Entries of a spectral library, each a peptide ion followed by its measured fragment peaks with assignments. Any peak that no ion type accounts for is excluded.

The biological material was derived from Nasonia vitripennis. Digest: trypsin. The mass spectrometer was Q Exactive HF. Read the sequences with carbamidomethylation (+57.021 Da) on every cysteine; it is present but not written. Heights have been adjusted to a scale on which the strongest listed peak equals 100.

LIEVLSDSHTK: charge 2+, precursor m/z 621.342
86.097, 100 = Imm-L/I
101.107, 4 = Imm-K
102.055, 13 = Imm-E
110.071, 24 = Imm-H
129.102, 92 = y1-H2O
130.086, 15 = y1-NH3
147.113, 29 = y1
173.128, 16 = int LS-CO
183.112, 4 = int LS-H2O
199.180, 90 = a2
201.122, 16 = int LS
215.139, 12 = int IE-CO
225.099, 4 = int SH
227.175, 47 = b2
229.118, 9 = int EV
243.134, 18 = int IE
248.161, 4 = y2
342.201, 8 = int IEV
356.217, 28 = b3
455.284, 11 = b4
472.250, 15 = y4
499.251, 5 = y9-H2O^2+
587.274, 4 = y5
674.307, 36 = y6
769.385, 4 = y7-H2O
787.394, 39 = y7
886.462, 25 = y8
997.496, 20 = y9-H2O
1015.505, 49 = y9
Chance of being right: 99%